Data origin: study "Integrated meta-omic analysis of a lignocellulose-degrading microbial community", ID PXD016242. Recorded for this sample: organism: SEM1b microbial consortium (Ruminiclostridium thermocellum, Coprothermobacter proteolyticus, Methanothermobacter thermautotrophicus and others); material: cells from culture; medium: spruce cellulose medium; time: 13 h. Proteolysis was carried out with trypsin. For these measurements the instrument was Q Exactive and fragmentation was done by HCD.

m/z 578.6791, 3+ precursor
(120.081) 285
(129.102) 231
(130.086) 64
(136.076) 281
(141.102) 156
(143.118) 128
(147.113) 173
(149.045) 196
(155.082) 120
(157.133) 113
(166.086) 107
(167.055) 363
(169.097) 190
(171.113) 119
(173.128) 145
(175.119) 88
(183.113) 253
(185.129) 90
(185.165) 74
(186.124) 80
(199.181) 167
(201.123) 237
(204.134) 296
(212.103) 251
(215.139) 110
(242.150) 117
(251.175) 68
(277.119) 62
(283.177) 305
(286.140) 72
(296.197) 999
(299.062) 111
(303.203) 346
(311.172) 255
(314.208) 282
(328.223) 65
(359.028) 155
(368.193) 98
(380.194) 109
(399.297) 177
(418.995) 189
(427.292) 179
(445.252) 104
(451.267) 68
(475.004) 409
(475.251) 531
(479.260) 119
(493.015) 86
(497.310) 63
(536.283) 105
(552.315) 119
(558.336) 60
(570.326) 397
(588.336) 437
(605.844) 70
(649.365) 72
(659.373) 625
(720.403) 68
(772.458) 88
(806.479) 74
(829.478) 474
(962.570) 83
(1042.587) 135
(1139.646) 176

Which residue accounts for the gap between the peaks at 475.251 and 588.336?
The interval measures 113.085 and matches leucine or isoleucine (L/I), residue mass 113.084.

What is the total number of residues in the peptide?
A total of 19 residues.

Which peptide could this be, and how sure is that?
VTLIPAPGGVGLAIGDVGK, secure, 99%

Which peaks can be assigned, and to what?
296.197 = b3-H2O; 659.373 = y7; 475.251 = y5; 829.478 = y9; 588.336 = y6; 570.326 = y13++; 303.203 = y3; 204.134 = y2; 314.208 = b3; 311.172 = PGGV internal; 183.113 = b2-H2O; 212.103 = PGG internal; 201.123 = b2; 129.102 = y1-H2O; 169.097 = PA internal; 427.292 = b4; 399.297 = a4; 1139.646 = y13; 147.113 = y1; 141.102 = PA-CO internal; 173.128 = a2; 1042.587 = y12; 143.118 = GL-CO internal; 155.082 = PG internal; 171.113 = GL internal; 479.260 = PAPGGV internal; 242.150 = GLA internal; 157.133 = LA-CO internal; 215.139 = TL internal; 380.194 = PAPGG internal; 368.193 = PGGVG internal; 185.129 = LA internal; 772.458 = y8; 962.570 = b11; 186.124 = y2-H2O; 806.479 = b9; 286.140 = IGD internal; 605.844 = y14++; 328.223 = TLI internal; 130.086 = y1-NH3